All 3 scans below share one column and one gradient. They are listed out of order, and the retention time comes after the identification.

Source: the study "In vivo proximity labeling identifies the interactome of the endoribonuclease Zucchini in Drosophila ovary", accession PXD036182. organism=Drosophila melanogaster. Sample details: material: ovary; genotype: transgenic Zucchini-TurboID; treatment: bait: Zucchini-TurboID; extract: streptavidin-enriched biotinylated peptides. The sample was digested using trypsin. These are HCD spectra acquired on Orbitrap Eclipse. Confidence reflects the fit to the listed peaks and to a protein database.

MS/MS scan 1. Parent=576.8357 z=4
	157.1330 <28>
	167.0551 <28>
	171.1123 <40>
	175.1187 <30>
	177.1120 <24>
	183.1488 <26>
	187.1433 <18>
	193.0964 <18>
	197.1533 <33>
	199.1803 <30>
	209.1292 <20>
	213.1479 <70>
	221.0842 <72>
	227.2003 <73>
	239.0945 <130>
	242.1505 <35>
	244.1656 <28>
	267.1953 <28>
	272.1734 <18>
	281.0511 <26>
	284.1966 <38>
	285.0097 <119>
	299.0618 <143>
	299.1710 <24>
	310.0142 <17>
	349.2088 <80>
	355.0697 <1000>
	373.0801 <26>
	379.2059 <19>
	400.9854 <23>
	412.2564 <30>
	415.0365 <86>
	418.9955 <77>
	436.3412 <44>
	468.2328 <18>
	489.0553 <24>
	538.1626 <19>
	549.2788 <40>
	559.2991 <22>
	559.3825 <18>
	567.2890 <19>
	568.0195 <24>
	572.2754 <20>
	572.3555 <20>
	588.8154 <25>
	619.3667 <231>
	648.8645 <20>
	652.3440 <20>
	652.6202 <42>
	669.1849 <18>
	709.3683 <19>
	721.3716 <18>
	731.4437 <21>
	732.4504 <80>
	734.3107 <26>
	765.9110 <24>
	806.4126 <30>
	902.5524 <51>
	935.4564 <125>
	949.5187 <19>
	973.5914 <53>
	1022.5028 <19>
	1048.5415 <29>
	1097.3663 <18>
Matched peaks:
- 175.1187: y1
- 272.1734: y2
- 619.3667: y5
- 732.4504: y6
- 902.5524: y8
- 973.5914: y9
- 572.3555: y11++
- 379.2059: b4
- 567.2890: b6
- 806.4126: b9
- 935.4564: b10
- 468.2328: b10++
- 1048.5415: b11
- 549.2788: b6-H2O
- 242.1505: int(GIA)
- 284.1966: int(LLG)
- 299.1710: int(GIAG)
Peptide call: GAHLSTPAAELLGIAGLLPIHPR, probability 99%
Recorded at 82.5 min

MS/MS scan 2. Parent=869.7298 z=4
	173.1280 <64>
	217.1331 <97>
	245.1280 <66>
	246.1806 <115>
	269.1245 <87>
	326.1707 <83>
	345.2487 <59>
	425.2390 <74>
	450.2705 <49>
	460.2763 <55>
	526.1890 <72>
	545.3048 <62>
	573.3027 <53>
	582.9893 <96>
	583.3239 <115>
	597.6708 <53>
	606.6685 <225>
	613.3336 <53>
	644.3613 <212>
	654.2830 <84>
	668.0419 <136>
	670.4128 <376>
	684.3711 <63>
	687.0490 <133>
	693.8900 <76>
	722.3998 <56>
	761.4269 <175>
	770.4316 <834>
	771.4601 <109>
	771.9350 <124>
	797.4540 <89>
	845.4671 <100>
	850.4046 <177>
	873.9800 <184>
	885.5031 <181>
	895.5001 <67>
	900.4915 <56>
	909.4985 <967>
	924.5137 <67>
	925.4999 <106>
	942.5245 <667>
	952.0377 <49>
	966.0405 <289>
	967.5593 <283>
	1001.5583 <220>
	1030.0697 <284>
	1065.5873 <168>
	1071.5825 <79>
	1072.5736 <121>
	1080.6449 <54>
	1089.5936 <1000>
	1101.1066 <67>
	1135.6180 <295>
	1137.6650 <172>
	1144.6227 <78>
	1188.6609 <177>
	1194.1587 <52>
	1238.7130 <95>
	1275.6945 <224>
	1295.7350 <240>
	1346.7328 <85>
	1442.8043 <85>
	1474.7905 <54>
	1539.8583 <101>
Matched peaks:
- 246.1806: y2
- 345.2487: y3
- 173.1280: y3++
- 460.2763: y4
- 670.4128: y6
- 771.4601: y7
- 885.5031: y8
- 942.5245: y9
- 1089.5936: y10
- 545.3048: y10++
- 1275.6945: y12
- 1346.7328: y13
- 1474.7905: y15
- 526.1890: b5
- 654.2830: b6
- 850.4046: b8
- 644.3613: b12++
- 693.8900: b13++
- 722.3998: b14++
- 771.9350: b15++
- 845.4671: b16++
- 873.9800: b17++
- 582.9893: b17+++
- 909.4985: b18++
- 606.6685: b18+++
- 966.0405: b19++
- 1001.5583: b20++
- 668.0419: b20+++
- 1030.0697: b21++
- 687.0490: b21+++
- 1065.5873: b22++
- 1101.1066: b23++
- 1144.6227: b24++
- 1194.1587: b25++
- 924.5137: y9-H2O
- 925.4999: y9-NH3
- 1071.5825: y10-H2O
- 1072.5736: y10-NH3
- 900.4915: b18-H2O++
- 1135.6180: b24-H2O++
- 326.1707: int(PLD)
- 425.2390: int(PLDV)
- 583.3239: b17+++ iso1
Peptide call: GDDHTKPVPKLVVGVFGAIAGAASVFGNTPLDVVK, probability 99%
Further peaks fit a co-eluting peptide: SLPFGTGLGLLAYFGVK (2+), giving y4 450.2705, y5 613.3336, y6 684.3711, y7 797.4540, y9 967.5593, y10 1080.6449, y11 1137.6650, y12 1238.7130, y13 1295.7350, y14 1442.8043, y15 1539.8583
Recorded at 91.9 min

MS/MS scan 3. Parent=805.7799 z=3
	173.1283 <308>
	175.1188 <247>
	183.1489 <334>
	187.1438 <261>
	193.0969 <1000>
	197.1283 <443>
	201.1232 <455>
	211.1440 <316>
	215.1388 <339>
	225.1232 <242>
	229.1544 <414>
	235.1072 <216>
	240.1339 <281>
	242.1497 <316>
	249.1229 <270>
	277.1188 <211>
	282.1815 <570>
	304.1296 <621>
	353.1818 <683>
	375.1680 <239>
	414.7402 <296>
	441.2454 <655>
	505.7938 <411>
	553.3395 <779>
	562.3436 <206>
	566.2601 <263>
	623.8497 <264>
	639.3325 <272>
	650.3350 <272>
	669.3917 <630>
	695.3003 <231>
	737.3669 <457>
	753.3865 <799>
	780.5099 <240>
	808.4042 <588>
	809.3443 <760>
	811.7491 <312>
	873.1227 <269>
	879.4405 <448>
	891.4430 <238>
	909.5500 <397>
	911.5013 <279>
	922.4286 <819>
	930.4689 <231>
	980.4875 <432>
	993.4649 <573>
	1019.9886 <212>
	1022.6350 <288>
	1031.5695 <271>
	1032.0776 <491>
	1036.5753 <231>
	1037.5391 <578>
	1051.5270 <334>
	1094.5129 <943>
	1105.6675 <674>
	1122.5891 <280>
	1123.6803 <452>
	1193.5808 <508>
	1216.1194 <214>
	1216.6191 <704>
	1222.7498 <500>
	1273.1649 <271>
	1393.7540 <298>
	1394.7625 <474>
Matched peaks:
- 566.2601: y5
- 695.3003: y6
- 809.3443: y7
- 922.4286: y8
- 993.4649: y9
- 1094.5129: y10
- 1193.5808: y11
- 780.5099: b8
- 909.5500: b9
- 1022.6350: b10
- 1123.6803: b11
- 562.3436: b11++
- 1222.7498: b12
- 1105.6675: b11-H2O
- 553.3395: b11-H2O++
- 242.1497: int(ALG)
Peptide call: VALGARLVELTVVTALNEC(+57.02)SATK, probability 99%
Recorded at 68.4 min